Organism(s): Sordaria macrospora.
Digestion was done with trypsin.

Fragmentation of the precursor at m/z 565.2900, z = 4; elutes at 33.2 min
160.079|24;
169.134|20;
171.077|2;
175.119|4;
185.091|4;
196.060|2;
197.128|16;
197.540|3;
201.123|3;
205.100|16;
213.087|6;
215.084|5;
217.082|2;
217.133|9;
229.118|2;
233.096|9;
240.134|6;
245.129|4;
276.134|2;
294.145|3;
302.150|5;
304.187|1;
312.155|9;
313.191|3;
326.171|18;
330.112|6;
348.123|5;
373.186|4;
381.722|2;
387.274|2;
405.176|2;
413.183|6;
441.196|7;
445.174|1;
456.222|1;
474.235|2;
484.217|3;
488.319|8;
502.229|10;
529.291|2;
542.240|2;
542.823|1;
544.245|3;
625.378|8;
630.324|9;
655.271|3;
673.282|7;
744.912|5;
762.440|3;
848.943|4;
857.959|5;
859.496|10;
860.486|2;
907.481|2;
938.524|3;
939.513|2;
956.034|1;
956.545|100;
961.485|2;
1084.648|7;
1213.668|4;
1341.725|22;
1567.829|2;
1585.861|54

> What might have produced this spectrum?
MTDPVEPFGAEKPPHHTVLR - high

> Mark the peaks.
y1 at 175.119 | y3 at 387.274 | y4 at 488.319 | y5 at 625.378 | y5(2+) at 313.191 | y6 at 762.440 | y6(2+) at 381.722 | y7 at 859.496 | y8 at 956.545 | y9 at 1084.648 | y9(2+) at 542.823 | y10 at 1213.668 | y12 at 1341.725 | y13(2+) at 744.912 | y14 at 1585.861 | y14(3+) at 529.291 | y15(2+) at 857.959 | y16(2+) at 907.481 | y17(2+) at 956.034 | b2 at 233.096 | b3 at 348.123 | b4 at 445.174 | b5 at 544.245 | b6 at 673.282 | y5-H2O(2+) at 304.187 | y8-H2O at 938.524 | y8-NH3 at 939.513 | y14-H2O at 1567.829 | y15-H2O(2+) at 848.943 | b2-H2O at 215.084 | b3-H2O at 330.112 | b6-H2O at 655.271 | a2 at 205.100 | int(PV-CO) at 169.134 | int(DP-CO) at 185.091 | int(PV) at 197.128 | int(TV) at 201.123 | int(DP) at 213.087 | int(TD) at 217.082 | int(PF-CO) at 217.133 | int(VE) at 229.118 | int(PF) at 245.129 | int(FGA) at 276.134 | int(PFG) at 302.150 | int(DPV) at 312.155 | int(PVE) at 326.171 | int(PFGA) at 373.186 | int(FGAE) at 405.176 | int(DPVE) at 441.196 | int(PFGAE) at 502.229 | int(PFGAEK) at 630.324

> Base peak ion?
The signal at m/z 956.545 corresponds to y8, namely the last 8 residues (PPHHTVLR), charge 1+.

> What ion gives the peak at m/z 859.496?
m/z 859.496: y7, the last 7 residues (PHHTVLR), charge 1+.

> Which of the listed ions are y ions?
y1, y3, y4, y5, y6, y7, y8, y9, y10, y12, y13, y14, y15, y16 and y17.